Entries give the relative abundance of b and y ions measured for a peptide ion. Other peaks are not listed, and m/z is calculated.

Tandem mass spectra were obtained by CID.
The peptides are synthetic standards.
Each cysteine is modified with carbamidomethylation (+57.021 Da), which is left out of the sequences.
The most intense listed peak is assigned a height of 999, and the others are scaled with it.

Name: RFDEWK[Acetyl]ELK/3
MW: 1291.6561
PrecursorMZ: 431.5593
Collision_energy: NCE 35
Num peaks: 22
130.602 20 y2++
147.113 230 y1
152.592 10 b2++
260.197 290 y2
274.627 20 b4++
280.176 210 y4++
304.177 80 b2
367.666 849 b5++
373.216 400 y5++
389.239 569 y3
419.204 370 b3
437.737 10 y6++
452.719 390 b6++
495.251 40 y7++
517.241 400 b7++
548.246 500 b4
559.345 999 y4
568.785 50 y8++
573.783 350 b8++
734.326 150 b5
745.424 80 y5
1033.474 50 b7

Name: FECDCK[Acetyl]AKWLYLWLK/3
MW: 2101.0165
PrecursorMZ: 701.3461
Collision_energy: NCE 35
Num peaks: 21
277.118 60 b2
437.149 20 b3
446.276 20 y3
541.226 10 b8++
552.176 20 b4
559.360 30 y4
575.345 30 y8++
610.863 130 y9++
634.265 40 b9++
690.807 30 b10++
722.424 160 y5
772.339 10 b11++
775.931 90 y11++
828.881 30 b12++
833.445 150 y12++
835.508 50 y6
913.460 999 y13++
953.349 40 b7
978.463 110 b14++
1021.587 60 y7
1081.444 10 b8

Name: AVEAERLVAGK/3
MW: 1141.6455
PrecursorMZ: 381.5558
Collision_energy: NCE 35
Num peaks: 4
171.113 90 b2
422.256 100 y8++
487.324 999 y5
536.311 30 y10++

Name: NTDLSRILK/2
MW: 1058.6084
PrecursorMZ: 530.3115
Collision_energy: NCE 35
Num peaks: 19
216.098 150 b2
260.197 230 y2
308.711 10 y5++
331.125 529 b3
344.175 130 b6++
365.253 210 y6++
373.281 120 y3
400.717 190 b7++
422.766 300 y7++
444.209 140 b4
457.259 80 b8++
473.290 749 y8++
616.414 649 y5
687.342 220 b6
729.498 809 y6
800.426 589 b7
844.525 519 y7
913.510 999 b8
945.573 20 y8

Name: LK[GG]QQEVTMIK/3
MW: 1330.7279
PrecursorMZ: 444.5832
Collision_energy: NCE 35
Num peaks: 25
130.602 10 y2++
147.113 40 y1
242.648 60 b3++
246.646 50 y4++
260.197 60 y2
296.180 80 y5++
306.677 170 b4++
356.229 120 b2
360.702 30 y6++
371.198 719 b5++
391.237 110 y3
420.732 390 b6++
424.731 80 y7++
471.256 80 b7++
484.288 140 b3
488.760 70 y8++
492.285 999 y4
536.776 70 b8++
591.353 779 y5
593.318 160 b9++
609.829 110 y9++
612.346 100 b4
720.396 160 y6
741.389 140 b5
840.457 10 b6

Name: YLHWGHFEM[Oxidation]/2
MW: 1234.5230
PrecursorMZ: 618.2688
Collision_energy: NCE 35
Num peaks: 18
277.155 90 b2
295.096 30 y2
397.690 70 b6++
414.214 230 b3
442.164 110 y3
471.224 110 b7++
480.195 999 y7++
535.746 300 b8++
536.737 80 y8++
579.223 50 y4
600.293 220 b4
636.245 140 y5
657.314 40 b5
794.373 180 b6
822.324 330 y6
941.442 120 b7
959.383 150 y7
1070.484 140 b8

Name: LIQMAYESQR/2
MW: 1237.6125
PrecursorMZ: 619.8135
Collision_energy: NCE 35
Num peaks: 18
227.175 120 b2
303.178 70 y2
355.234 370 b3
377.180 30 y6++
390.210 420 y3
486.274 200 b4
506.729 999 y8++
519.252 480 y4
557.312 460 b5
563.271 80 y9++
682.315 959 y5
720.375 240 b6
753.353 599 y6
849.417 210 b7
884.393 669 y7
936.450 60 b8
1012.452 470 y8
1064.508 50 b9

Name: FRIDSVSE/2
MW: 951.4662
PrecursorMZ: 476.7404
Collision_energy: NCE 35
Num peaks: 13
148.060 140 y1
235.092 639 y2
304.177 30 b2
334.161 20 y3
359.698 20 b6++
403.206 90 y7++
417.261 10 b3
421.193 30 y4
532.288 60 b4
619.320 50 b5
649.304 40 y6
718.388 999 b6
805.405 460 y7

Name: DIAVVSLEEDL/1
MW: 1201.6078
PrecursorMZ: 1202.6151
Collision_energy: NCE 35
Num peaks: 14
399.224 60 b4
498.292 150 b5
505.214 10 y4
585.324 100 b6
618.298 30 y5
698.408 200 b7
705.330 220 y6
804.399 170 y7
827.451 569 b8
903.467 90 y8
956.494 669 b9
974.504 80 y9
1071.520 999 b10
1087.588 10 y10

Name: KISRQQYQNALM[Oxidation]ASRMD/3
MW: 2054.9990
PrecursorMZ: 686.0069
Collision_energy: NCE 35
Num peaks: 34
363.649 53 y6++
371.222 53 b6++
420.191 105 y7++
421.186 105 y3
452.754 131 b7++
485.319 53 b4
508.218 368 y4
512.731 105 y9++
516.783 263 b8++
573.804 131 b9++
579.255 500 y5
609.323 605 b10++
613.378 131 b5
658.292 999 y11++
665.865 868 b11++
722.321 53 y12++
726.291 736 y6
739.383 184 b12++
741.437 79 b6
774.901 131 b13++
786.351 53 y13++
818.417 131 b14++
839.375 473 y7
864.401 79 y14++
896.468 184 b15++
904.500 131 b7
907.917 473 y15++
910.412 237 y8
961.988 105 b16++
964.459 868 y16++
1024.455 210 y9
1032.558 79 b8
1146.601 26 b9
1152.514 53 y10

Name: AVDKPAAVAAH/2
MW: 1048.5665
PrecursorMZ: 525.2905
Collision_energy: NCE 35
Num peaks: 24
156.077 100 y1
171.113 20 b2
227.114 100 y2
286.140 50 b3
298.151 80 y3
318.677 30 y7++
382.724 230 y8++
397.219 80 y4
412.237 40 b9++
414.235 60 b4
440.238 340 y9++
447.756 50 b10++
468.257 100 y5
489.772 260 y10++
511.287 100 b5
539.294 30 y6
582.325 50 b6
636.346 999 y7
653.362 80 b7
752.430 140 b8
764.441 50 y8
823.467 100 b9
879.468 130 y9
894.504 529 b10

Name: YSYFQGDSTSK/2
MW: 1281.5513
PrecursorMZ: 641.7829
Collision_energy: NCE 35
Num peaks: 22
234.145 80 y2
251.103 330 b2
297.640 130 y6++
335.193 50 y3
361.669 20 y7++
414.166 420 b3
422.225 140 y4
516.735 989 y9++
537.251 160 y5
560.251 30 y10++
561.234 260 b4
594.273 879 y6
689.293 220 b5
722.332 509 y7
746.314 40 b6
861.341 80 b7
869.400 919 y8
948.373 30 b8
1032.463 999 y9
1049.421 100 b9
1119.495 30 y10
1136.453 90 b10

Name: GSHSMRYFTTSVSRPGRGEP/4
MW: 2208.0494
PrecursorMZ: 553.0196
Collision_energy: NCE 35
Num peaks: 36
282.120 30 b3
328.650 20 b6++
369.152 20 b4
384.709 20 y7++
410.182 30 b7++
428.225 50 y8++
458.236 20 y4
477.759 30 y9++
481.222 20 b13+++
483.716 80 b8++
500.192 30 b5
515.257 70 y5
518.595 30 y14+++
521.275 100 y10++
533.256 50 b14+++
534.240 150 b9++
570.629 60 y15+++
571.799 220 y11++
584.764 140 b10++
612.310 10 y6
614.309 230 y16+++
622.323 220 y12++
628.280 50 b11++
636.648 10 b17+++
643.320 999 y17+++
655.655 30 b18+++
656.293 30 b6
677.814 50 b12++
689.006 150 y18+++
695.857 60 y13++
698.669 60 b19+++
718.017 10 y19+++
721.330 70 b13++
777.389 40 y14++
819.357 10 b7
966.425 10 b8

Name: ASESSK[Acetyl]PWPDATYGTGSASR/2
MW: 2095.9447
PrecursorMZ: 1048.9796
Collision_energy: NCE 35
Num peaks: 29
477.242 20 y5
543.247 10 y11++
578.289 30 y6
632.289 50 b6
635.311 80 y7
729.341 20 b7
731.828 10 b13++
733.339 30 y14++
798.374 70 y8
818.392 70 y15++
861.908 40 y16++
882.889 20 b17++
899.422 80 y9
905.424 30 y17++
915.421 120 b8
970.459 100 y10
1012.473 30 b9
1013.461 30 y19++
1085.486 20 y11
1127.500 40 b10
1182.539 490 y12
1198.537 40 b11
1299.585 30 b12
1368.618 30 y13
1462.649 40 b13
1465.671 999 y14
1620.718 20 b15
1635.776 20 y15
1764.771 10 b17